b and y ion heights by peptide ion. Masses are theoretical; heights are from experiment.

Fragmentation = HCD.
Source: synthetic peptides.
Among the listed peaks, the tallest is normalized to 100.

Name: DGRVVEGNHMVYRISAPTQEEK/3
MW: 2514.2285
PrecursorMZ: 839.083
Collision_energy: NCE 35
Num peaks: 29
147.113 98 y1
173.056 7 b2
276.155 61 y2
329.157 30 b3
405.198 23 y3
428.225 9 b4
482.733 100 b9(2+)
533.257 11 y4
548.254 41 b10(2+)
597.788 27 b11(2+)
634.304 7 y5
656.336 39 b6
661.341 14 y11(2+)
679.320 11 b12(2+)
713.358 25 b7
731.357 45 y6
757.370 23 b13(2+)
802.394 9 y7
813.912 9 b14(2+)
827.401 98 b8
857.428 30 b15(2+)
892.947 70 b16(2+)
964.460 18 b9
991.997 43 b18(2+)
1002.510 9 y9
1056.026 34 b19(2+)
1120.547 41 b20(2+)
1185.069 16 b21(2+)
1194.568 16 b11

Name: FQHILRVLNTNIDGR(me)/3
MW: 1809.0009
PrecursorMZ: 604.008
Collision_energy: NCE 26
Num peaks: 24
189.135 1 y1
246.156 17 y2
276.134 15 b2
361.183 3 y3
398.235 4 b6(2+)
413.193 13 b3
447.769 6 b7(2+)
474.267 4 y4
504.311 6 b8(2+)
526.277 6 b4
561.333 5 b9(2+)
586.331 10 y10(2+)
588.310 5 y5
611.856 5 b10(2+)
642.873 30 y11(2+)
668.878 4 b11(2+)
689.358 4 y6
699.415 32 y12(2+)
725.420 3 b12(2+)
767.944 100 y13(2+)
782.933 10 b13(2+)
803.401 9 y7
831.974 1 y14(2+)
1007.615 1 b8

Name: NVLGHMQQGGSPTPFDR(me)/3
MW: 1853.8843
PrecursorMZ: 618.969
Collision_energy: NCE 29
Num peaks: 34
189.135 16 y1
214.119 33 b2
274.645 21 y4(2+)
304.162 1 y2
325.169 1 y5(2+)
327.203 7 b3
373.695 30 y6(2+)
417.211 2 y7(2+)
451.230 4 y3
454.724 5 b8(2+)
474.233 1 y9(2+)
483.235 4 b9(2+)
511.745 3 b10(2+)
521.283 4 b5
538.262 2 y10(2+)
548.283 85 y4
555.261 5 b11(2+)
649.330 14 y5
652.324 6 b6
736.341 12 y13(2+)
746.383 100 y6
764.852 18 y14(2+)
780.382 14 b7
821.394 80 y15(2+)
833.415 11 y7
890.437 14 y8
908.441 11 b8
947.458 27 y9
965.462 4 b9
1022.484 11 b10
1075.517 9 y10
1109.516 26 b11
1203.575 6 y11
1334.616 5 y12

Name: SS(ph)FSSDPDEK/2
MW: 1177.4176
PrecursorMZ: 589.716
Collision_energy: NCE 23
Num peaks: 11
147.113 14 y1
255.038 23 b2
276.155 22 y2
402.106 3 b3
462.701 12 y8(2+)
488.235 100 y4
603.262 16 y5
690.294 39 y6
777.326 76 y7
903.277 3 b8
924.395 30 y8

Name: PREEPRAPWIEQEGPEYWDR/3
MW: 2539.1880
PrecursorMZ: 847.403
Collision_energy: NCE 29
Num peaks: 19
175.119 100 y1
254.161 13 b2
383.204 35 b3
418.722 9 b7(2+)
476.225 17 y3
512.246 70 b4
639.289 30 y4
681.352 26 b11(2+)
809.902 22 b13(2+)
838.413 43 b14(2+)
922.405 48 y7
951.461 74 b16(2+)
1014.982 83 y16(2+)
1032.992 22 b17(2+)
1051.448 17 y8
1144.024 22 y18(2+)
1179.506 22 y9
1183.545 61 b19(2+)
1308.549 17 y10

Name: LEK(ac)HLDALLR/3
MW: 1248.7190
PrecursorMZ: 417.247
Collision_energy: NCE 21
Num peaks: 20
175.119 3 y1
243.134 15 b2
275.653 7 b4(2+)
288.203 7 y2
332.195 5 b5(2+)
350.721 6 y6(2+)
389.708 18 b6(2+)
401.287 9 y3
413.239 3 b3
419.251 15 y7(2+)
425.227 4 b7(2+)
472.324 21 y4
481.769 1 b8(2+)
504.303 100 y8(2+)
550.298 16 b4
568.825 94 y9(2+)
587.351 27 y5
700.435 10 y6
837.494 6 y7
849.446 3 b7